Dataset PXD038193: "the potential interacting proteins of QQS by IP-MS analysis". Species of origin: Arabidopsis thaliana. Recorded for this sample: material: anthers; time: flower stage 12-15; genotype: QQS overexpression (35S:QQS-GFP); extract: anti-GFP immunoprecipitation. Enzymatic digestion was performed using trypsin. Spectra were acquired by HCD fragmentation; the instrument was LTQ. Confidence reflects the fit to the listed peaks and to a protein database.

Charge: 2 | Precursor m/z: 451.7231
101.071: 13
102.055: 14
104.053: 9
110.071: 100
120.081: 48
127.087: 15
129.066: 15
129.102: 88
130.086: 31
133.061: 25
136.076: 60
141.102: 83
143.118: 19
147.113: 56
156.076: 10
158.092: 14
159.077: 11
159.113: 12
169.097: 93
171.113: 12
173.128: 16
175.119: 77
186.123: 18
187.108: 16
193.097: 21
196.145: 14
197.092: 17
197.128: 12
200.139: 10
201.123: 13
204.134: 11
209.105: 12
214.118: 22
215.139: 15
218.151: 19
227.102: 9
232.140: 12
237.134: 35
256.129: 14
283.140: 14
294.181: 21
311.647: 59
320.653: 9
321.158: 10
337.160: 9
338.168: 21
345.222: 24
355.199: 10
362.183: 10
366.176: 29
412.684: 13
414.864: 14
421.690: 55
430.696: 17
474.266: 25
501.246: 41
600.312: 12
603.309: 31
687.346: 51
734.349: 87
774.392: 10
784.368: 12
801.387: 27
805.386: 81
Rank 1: PAMEEGIR
Certainty: confident, 99%
Precursor error: -1.2 ppm
Matched intensity: 30%
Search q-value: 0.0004
Neutral mass: 901.432 Da
Residues the ladder does not order: G6-I7
Annotation:
101.071: 13 "n/a"
102.055: 14 "immonium E"
104.053: 9 "immonium M"
110.071: 100 "n/a"
120.081: 48 "n/a"
127.087: 15 "n/a"
129.066: 15 "n/a"
129.102: 88 "n/a"
130.086: 31 "n/a"
133.061: 25 "n/a"
136.076: 60 "n/a"
141.102: 83 "a2"
143.118: 19 "n/a"
147.113: 56 "n/a"
156.076: 10 "n/a"
158.092: 14 "y1-NH3"
159.077: 11 "n/a"
159.113: 12 "n/a"
169.097: 93 "b2"
171.113: 12 "n/a"
173.128: 16 "n/a"
175.119: 77 "y1"
186.123: 18 "n/a"
187.108: 16 "n/a"
193.097: 21 "n/a"
196.145: 14 "n/a"
197.092: 17 "n/a"
197.128: 12 "n/a"
200.139: 10 "n/a"
201.123: 13 "n/a"
204.134: 11 "n/a"
209.105: 12 "n/a"
214.118: 22 "n/a"
215.139: 15 "n/a"
218.151: 19 "n/a"
227.102: 9 "n/a"
232.140: 12 "n/a"
237.134: 35 "n/a"
256.129: 14 "n/a"
283.140: 14 "n/a"
294.181: 21 "n/a"
311.647: 59 "n/a"
320.653: 9 "n/a"
321.158: 10 "n/a"
337.160: 9 "n/a"
338.168: 21 "n/a"
345.222: 24 "y3"
355.199: 10 "n/a"
362.183: 10 "n/a"
366.176: 29 "n/a"
412.684: 13 "n/a"
414.864: 14 "n/a"
421.690: 55 "n/a"
430.696: 17 "n/a"
474.266: 25 "y4"
501.246: 41 "n/a"
600.312: 12 "n/a"
603.309: 31 "y5"
687.346: 51 "n/a"
734.349: 87 "y6"
774.392: 10 "n/a"
784.368: 12 "n/a"
801.387: 27 "n/a"
805.386: 81 "y7"